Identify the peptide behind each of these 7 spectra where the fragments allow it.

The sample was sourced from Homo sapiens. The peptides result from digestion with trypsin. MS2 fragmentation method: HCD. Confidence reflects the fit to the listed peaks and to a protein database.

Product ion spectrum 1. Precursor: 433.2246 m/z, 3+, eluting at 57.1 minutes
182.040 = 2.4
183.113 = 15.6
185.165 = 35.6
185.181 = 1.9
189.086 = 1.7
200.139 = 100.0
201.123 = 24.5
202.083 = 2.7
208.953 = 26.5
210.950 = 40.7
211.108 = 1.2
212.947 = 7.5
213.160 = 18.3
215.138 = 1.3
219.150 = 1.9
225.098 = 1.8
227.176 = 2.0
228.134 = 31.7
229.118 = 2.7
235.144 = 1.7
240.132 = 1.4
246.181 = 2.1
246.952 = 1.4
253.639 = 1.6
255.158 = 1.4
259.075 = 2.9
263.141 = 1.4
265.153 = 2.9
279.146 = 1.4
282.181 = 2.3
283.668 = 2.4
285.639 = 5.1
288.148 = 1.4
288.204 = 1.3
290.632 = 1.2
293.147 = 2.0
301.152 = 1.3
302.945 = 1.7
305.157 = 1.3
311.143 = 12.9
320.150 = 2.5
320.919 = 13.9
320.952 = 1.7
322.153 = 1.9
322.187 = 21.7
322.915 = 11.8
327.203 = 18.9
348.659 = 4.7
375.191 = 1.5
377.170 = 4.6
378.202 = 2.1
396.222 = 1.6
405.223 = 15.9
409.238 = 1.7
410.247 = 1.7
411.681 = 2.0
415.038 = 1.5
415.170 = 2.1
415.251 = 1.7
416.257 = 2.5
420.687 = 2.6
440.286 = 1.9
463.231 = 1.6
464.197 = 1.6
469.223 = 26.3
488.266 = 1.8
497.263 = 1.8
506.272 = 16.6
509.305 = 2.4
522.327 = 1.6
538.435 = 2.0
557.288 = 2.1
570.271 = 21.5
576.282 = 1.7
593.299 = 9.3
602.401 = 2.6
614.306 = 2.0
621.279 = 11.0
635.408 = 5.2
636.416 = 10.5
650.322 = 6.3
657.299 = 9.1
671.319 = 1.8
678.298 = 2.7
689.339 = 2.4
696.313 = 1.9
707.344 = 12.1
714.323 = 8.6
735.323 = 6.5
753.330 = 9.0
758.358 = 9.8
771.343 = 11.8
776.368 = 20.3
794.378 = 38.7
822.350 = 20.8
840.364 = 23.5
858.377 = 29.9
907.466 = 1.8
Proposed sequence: NIVLSGGSTM[+15.9949]FR
Probability: 0.99
Alternative assignments: none found
Precursor mass error: +1.8 ppm | Intensity explained: 65%
What each peak is:
mz,ion
322.19,y2
469.22,y3
570.27,y4
285.64,y4^2
657.30,y5
714.32,y6
771.34,y7
858.38,y8
228.13,b2
327.20,b3
440.29,b4
305.16,y2-17
405.22,y3-64
506.27,y4-64
253.64,y4-64^2
593.30,y5-64
320.15,y5-18^2
650.32,y6-64
696.31,y6-18
348.66,y6-18^2
707.34,y7-64
753.33,y7-18
377.17,y7-18^2
794.38,y8-64
840.36,y8-18
420.69,y8-18^2
907.47,y9-64
211.11,b2-17
509.31,b5-18
200.14,a2
183.11,int. LS-18
185.17,int. IV-28
189.09,int. ST
201.12,int. LS
202.08,int. SGG
213.16,int. IV

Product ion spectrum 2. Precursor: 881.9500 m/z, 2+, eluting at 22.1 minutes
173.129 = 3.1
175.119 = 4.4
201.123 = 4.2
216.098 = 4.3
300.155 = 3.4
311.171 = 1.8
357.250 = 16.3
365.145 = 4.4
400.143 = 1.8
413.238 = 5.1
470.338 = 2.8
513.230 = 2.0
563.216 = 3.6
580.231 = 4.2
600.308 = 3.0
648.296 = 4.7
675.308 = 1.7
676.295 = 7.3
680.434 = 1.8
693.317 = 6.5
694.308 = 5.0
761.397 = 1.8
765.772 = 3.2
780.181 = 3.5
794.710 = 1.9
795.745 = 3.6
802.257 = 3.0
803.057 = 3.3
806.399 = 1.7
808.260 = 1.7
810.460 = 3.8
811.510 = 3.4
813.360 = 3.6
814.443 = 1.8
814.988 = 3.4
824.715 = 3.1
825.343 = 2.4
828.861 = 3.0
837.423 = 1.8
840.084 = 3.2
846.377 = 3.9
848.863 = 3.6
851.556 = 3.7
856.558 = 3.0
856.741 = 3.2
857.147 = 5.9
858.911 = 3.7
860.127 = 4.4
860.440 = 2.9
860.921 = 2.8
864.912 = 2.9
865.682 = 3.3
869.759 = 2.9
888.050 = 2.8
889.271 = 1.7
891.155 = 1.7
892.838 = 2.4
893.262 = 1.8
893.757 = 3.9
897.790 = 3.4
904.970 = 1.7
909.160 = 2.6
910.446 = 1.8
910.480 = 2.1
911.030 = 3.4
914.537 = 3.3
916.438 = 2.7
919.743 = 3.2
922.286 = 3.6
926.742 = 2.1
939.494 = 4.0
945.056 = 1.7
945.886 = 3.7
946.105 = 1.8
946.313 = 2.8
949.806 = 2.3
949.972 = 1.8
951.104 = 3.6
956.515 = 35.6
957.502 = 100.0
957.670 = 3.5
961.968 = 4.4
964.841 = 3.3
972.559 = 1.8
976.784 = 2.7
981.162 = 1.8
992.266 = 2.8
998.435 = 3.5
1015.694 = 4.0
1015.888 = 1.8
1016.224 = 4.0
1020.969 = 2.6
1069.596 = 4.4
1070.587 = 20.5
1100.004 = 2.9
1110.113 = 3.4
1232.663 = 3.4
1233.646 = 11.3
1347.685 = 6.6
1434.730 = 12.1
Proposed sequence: ISQSNYIPTQQ[+0.9840]DVLR
Probability: 0.50
Alternative assignments: ISQSNYIPTQ[+0.9840]QDVLR [0.50]
What each peak is, taking the likeliest candidate:
mz,ion
175.12,y1
860.44,y7
957.50,y8
1070.59,y9
1233.65,y10
1347.69,y11
1434.73,y12
201.12,b2
693.32,b6
806.40,b7
939.49,y8-18
311.17,b3-18
513.23,b5-17
675.31,b6-18
676.30,b6-17
173.13,a2
365.15,int. SNY

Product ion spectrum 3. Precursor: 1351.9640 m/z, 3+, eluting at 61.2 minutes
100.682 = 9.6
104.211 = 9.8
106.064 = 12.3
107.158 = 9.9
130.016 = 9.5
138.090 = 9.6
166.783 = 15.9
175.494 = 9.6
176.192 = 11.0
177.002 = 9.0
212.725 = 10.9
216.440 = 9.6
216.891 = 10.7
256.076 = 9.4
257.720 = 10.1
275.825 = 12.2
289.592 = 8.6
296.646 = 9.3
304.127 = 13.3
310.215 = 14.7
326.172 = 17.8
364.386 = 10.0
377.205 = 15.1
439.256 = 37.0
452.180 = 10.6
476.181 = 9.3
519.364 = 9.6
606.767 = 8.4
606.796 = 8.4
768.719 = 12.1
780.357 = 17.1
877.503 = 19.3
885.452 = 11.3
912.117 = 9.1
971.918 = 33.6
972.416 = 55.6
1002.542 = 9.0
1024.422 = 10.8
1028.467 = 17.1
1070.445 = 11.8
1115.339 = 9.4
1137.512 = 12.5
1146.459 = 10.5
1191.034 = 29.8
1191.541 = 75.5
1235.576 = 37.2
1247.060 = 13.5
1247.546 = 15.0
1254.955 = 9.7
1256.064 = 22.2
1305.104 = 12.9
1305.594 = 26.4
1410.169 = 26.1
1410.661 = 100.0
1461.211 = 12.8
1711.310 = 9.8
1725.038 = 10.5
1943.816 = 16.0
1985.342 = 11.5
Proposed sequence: YASIC[+57.0215]QQNGLVPIVEPEVIPDGDHDLEHC[+57.0215]Q[+0.9840]YVTEK
Probability: 0.55
Alternative assignments: none found
What each peak is:
mz,ion
377.21,y3
780.36,y12^2
1943.82,y16
972.42,y16^2
1191.54,y20^2
1256.06,y21^2
1305.59,y22^2
1410.66,y24^2
1247.06,y21-18^2
1247.55,y21-17^2
304.13,b3-18
310.22,int. LVP
326.17,int. VEP
439.26,int. PIVE

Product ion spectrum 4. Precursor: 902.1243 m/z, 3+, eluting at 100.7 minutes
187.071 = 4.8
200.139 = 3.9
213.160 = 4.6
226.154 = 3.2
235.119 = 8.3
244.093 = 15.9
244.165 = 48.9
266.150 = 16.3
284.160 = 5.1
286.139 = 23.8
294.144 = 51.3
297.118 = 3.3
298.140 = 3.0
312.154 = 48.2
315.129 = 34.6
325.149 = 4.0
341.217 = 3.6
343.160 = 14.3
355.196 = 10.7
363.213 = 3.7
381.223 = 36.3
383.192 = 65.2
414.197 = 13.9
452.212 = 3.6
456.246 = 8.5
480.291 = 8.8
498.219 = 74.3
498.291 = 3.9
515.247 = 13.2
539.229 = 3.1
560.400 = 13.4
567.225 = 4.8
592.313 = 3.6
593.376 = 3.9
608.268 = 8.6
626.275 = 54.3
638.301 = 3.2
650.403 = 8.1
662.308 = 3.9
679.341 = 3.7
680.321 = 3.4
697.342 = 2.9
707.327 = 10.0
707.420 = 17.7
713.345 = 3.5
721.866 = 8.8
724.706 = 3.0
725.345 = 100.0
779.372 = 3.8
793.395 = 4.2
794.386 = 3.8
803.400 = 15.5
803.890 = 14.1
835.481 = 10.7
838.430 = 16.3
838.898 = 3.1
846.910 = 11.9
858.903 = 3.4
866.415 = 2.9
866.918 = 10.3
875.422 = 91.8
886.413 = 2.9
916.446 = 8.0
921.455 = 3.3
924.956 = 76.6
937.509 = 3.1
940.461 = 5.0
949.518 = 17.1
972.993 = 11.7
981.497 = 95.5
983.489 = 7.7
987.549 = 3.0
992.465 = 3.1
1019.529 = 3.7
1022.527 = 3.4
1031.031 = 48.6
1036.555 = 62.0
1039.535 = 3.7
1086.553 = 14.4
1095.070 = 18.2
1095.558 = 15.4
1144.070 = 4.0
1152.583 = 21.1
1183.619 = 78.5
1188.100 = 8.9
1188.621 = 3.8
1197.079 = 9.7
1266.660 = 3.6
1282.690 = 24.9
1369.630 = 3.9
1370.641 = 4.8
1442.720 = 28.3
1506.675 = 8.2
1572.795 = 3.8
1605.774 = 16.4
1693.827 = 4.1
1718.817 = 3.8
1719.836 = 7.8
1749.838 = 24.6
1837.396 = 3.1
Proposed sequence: QTVADQVLVGSYC[+57.0215]VFSNQGGLVHPK picked at isotope +1
Probability: 0.75
Alternative assignments: Q[+0.9840]TVADQVLVGSYC[+57.0215]VFSNQGGLVHPK [0.15]
What each peak is, taking the likeliest candidate:
mz,ion
244.17,y2
381.22,y3
480.29,y4
593.38,y5
650.40,y6
707.42,y7
835.48,y8
949.52,y9
1036.56,y10
1183.62,y11
592.31,y11^2
1282.69,y12
1442.72,y13
721.87,y13^2
1605.77,y14
803.40,y14^2
846.91,y15^2
1749.84,y16
875.42,y16^2
924.96,y17^2
981.50,y18^2
1031.03,y19^2
1095.07,y20^2
1152.58,y21^2
1188.10,y22^2
515.25,b5
226.15,y2-18
363.21,y3-18
1019.53,y10-17
713.35,y13-17^2
794.39,y14-18^2
866.42,y16-18^2
866.92,y16-17^2
916.45,y17-17^2
972.99,y18-17^2
1022.53,y19-17^2
1086.55,y20-17^2
1144.07,y21-17^2
312.15,b3-17
383.19,b4-17
498.22,b5-17
626.28,b6-17
725.35,b7-17
838.43,b8-17
937.51,b9-17
187.07,int. AD
213.16,int. VL
235.12,int. HP
244.09,int. DQ
286.14,int. VAD
315.13,int. ADQ
341.22,int. QVL
343.16,int. DQV
414.20,int. VADQ
456.25,int. DQVL

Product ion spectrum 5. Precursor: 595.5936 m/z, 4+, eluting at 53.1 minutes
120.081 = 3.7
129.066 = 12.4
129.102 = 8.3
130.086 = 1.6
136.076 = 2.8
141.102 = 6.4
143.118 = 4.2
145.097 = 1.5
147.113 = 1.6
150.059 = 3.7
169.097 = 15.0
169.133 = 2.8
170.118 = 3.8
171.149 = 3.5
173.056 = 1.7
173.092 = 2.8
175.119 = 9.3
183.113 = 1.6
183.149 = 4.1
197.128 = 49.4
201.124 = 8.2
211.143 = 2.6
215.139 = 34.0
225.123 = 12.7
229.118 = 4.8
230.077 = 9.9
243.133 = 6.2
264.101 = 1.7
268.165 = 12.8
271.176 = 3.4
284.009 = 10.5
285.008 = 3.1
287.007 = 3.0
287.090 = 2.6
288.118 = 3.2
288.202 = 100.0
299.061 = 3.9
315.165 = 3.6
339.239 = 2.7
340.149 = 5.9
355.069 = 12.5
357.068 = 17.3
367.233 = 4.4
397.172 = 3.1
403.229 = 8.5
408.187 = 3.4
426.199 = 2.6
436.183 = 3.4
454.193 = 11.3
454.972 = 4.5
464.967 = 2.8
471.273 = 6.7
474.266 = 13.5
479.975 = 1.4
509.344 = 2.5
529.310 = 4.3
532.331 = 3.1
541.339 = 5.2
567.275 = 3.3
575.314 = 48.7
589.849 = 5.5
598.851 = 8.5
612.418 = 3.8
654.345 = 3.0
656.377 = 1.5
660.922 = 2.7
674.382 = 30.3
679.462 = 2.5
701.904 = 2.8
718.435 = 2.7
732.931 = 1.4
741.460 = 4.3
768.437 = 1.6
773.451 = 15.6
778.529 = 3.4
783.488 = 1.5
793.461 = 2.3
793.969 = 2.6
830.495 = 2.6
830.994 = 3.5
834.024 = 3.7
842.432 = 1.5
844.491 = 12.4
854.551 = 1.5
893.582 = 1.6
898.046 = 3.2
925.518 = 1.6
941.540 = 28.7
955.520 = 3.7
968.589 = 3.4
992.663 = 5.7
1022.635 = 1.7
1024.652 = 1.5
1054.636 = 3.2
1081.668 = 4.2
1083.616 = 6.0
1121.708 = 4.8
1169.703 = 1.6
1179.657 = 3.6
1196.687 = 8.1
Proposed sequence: EIDGGLETLRLKLPAVVTADLR
Probability: 0.99
Alternative assignments: none found
Precursor mass error: -3.4 ppm | Intensity explained: 60%
What each peak is:
mz,ion
175.12,y1
288.20,y2
403.23,y3
474.27,y4
575.31,y5
674.38,y6
773.45,y7
844.49,y8
941.54,y9
471.27,y9^2
898.05,y16^2
243.13,b2
768.44,b14^2
271.18,y2-17
656.38,y6-18
225.12,b2-18
340.15,b3-18
397.17,b4-18
454.19,b5-18
567.28,b6-18
215.14,a2
141.10,int. PA-28
145.10,int. TA-28
169.10,int. PA
173.06,int. DG
173.09,int. TA
183.11,int. VT-18
183.15,int. LP-28
201.12,int. VT
211.14,int. LP
229.12,int. ID
230.08,int. DGG
268.17,int. PAV
288.12,int. TAD
339.24,int. KLP
367.23,int. PAVV

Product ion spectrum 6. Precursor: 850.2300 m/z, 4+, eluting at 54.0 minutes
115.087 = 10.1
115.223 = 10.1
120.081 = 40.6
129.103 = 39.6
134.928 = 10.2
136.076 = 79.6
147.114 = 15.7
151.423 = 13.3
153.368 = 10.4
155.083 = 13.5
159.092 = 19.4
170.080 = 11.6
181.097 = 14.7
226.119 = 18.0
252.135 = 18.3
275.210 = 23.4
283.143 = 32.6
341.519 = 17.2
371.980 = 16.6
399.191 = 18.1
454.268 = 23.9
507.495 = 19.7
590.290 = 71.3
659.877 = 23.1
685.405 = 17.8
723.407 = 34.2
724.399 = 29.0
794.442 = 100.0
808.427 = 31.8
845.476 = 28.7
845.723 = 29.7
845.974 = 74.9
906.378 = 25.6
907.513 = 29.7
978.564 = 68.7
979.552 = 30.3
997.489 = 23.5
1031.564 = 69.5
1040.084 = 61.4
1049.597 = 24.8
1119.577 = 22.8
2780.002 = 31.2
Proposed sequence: QATKDAGTIAGLNVLRIINEPTAAAIAYGLDKK picked at isotope +1
Probability: 0.90
Alternative assignments: none found
Intensity explained: 64%
What each peak is:
mz,ion
147.11,y1
275.21,y2
723.41,y6
794.44,y7
907.51,y8
454.27,y8^2
978.56,y9
1049.60,y10
659.88,y13^2
724.40,y14^2
1040.08,b20^2
129.10,y1-18
283.14,b3-18
997.49,b11-17
1031.56,b20-17^2
845.48,p-18^4
845.72,p-17^4
399.19,int. EPTA
136.08,imm Y
845.97,p-17^4+i

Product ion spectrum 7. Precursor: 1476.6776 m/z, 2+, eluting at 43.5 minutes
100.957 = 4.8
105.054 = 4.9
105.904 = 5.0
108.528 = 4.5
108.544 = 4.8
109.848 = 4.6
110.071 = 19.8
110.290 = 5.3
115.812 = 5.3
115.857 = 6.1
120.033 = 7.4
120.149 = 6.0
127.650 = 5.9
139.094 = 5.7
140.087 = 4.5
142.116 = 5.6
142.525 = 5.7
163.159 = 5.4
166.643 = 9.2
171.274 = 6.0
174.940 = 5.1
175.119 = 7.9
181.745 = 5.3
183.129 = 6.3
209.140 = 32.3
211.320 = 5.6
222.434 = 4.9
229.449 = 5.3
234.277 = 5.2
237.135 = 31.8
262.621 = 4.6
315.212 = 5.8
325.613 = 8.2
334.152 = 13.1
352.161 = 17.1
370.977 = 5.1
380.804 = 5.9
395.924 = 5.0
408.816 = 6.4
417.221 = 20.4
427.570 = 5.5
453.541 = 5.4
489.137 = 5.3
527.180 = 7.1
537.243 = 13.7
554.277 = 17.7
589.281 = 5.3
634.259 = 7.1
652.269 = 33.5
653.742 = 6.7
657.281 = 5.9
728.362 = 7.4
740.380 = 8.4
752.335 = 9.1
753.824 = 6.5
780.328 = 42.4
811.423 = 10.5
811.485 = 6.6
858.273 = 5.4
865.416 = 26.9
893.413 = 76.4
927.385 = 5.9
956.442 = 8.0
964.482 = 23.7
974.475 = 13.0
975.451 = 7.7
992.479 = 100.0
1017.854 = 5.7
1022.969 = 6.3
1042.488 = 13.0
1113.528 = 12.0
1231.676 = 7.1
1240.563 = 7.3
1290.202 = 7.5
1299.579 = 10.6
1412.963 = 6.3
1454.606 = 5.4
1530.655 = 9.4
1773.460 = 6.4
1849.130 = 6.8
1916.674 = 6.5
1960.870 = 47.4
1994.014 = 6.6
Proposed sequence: HVN[+0.9840]GQDQIVPGLYAC[+57.0215]GEAAC[+57.0215]ASVHGANR
Probability: 0.98
Alternative assignments: none found
Precursor mass error: +0.1 ppm | Intensity explained: 65%
What each peak is:
mz,ion
175.12,y1
417.22,y4
554.28,y5
740.38,y7
811.42,y8
1042.49,y10
1113.53,y11
1299.58,y13
1530.66,y15
1960.87,y19
237.14,b2
352.16,b3
537.24,b5
652.27,b6
780.33,b7
893.41,b8
992.48,b9
334.15,b3-18
634.26,b6-18
974.48,b9-18
975.45,b9-17
209.14,a2
752.34,a7
865.42,a8
964.48,a9
110.07,imm H